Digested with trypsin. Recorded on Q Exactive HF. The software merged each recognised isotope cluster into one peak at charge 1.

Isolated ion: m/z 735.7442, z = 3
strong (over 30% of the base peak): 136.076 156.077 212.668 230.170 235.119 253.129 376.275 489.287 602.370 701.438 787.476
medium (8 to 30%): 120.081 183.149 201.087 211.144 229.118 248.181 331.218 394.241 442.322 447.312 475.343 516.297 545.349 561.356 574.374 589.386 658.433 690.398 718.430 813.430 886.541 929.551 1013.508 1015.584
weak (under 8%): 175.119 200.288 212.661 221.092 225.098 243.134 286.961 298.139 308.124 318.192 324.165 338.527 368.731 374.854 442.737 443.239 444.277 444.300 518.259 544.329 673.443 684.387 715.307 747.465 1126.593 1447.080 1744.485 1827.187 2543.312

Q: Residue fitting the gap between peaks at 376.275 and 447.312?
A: A residue mass of 71.037, that of alanine (A), matches the observed gap of 71.037.

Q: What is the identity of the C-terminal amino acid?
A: Lysine [K].

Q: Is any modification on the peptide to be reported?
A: Yes (a TMT 6/10/11-plex tag on the N-terminus and a TMT 6/10/11-plex tag on K16).

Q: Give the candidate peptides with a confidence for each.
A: [+229.1629]-GQTPAEAELLYLENAK[+229.1629] - 0.99

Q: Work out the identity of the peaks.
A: 376.275: y(1), 447.312: y(2), 561.356: y(3), 690.398: y(4), 516.297: b(3), 684.387: b(5), 813.430: b(6), 1013.508: b(8), 1126.593: b(9), 544.329: y(3)-NH3, 298.139: internal-PAE, 136.076: imm Y, 230.170: whole tag

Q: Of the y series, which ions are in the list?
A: y1, y2, y3 and y4.

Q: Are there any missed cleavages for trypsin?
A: No missed sites.

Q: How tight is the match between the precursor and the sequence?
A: The expected m/z is 735.7438, making the error +0.6 ppm.